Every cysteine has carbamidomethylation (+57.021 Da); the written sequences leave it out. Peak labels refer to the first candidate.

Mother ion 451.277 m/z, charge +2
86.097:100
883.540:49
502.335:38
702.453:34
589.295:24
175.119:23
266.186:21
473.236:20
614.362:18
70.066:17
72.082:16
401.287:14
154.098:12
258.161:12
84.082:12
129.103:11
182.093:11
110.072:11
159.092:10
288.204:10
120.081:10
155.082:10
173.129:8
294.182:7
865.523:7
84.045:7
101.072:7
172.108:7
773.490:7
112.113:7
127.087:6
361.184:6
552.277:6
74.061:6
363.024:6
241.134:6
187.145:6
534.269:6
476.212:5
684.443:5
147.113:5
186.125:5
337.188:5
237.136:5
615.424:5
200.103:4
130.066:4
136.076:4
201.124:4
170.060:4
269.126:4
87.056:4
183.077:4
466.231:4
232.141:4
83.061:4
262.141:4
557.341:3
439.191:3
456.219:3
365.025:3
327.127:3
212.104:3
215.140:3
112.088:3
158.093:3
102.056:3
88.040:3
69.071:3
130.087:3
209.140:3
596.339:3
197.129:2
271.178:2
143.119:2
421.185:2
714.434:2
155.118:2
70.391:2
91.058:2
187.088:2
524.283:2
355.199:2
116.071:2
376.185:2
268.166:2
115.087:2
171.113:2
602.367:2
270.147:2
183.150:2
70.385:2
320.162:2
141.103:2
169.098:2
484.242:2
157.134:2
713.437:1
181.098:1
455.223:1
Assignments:
74.061,immonium T
84.045,immonium Q-NH3
86.097,immonium L/I
101.072,a1
112.088,immonium R-NH3
158.093,y1-NH3
172.108,a2
175.119,y1
182.093,b2-H2O
183.077,b2-NH3
200.103,b2
269.126,b3-H2O
271.178,y2-NH3
288.204,y2
401.287,y3
484.242,b5-NH3
502.335,y4
596.339,b6-H2O
615.424,y5
684.443,y6-H2O
702.453,y6
773.490,y7
Proposed peptide: QASLTLLR (99%)
Modifications: none | Calculated mass: 900.5393 Da | Share of listed intensity explained: 39% | Cleavages seen: 7 of 7 | Observed mass: 900.539 Da | Residues whose order the peaks leave open: none

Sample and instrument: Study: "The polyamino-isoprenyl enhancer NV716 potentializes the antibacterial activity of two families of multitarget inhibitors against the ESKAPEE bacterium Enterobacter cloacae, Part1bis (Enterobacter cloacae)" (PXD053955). The sample under study is from Enterobacter cloacae. The study tests whether the membrane-permeabilizing enhancer NV716 lets oxadiazolone (OX) and cyclipostin/cyclophostin (CyC) inhibitors act on Enterobacter cloacae. It identifies their protein targets by click-chemistry activity-based protein profiling. Cultures were treated with alkyne probes iBPyneOX or CyC32yne plus NV716, or DMSO plus NV716 as the control. Biotin-clicked proteins were enriched on streptavidin and compared by label-free quantification. Conditions of this sample: strain: ATCC 23355; material: cell lysate; extract: streptavidin enrichment of click-labelled proteins. The peptides result from digestion with trypsin. What were the spectra measured on? Q Exactive Plus. These are deconvoluted peaks, so an ion of higher charge, the precursor included, can appear at its 1+ m/z.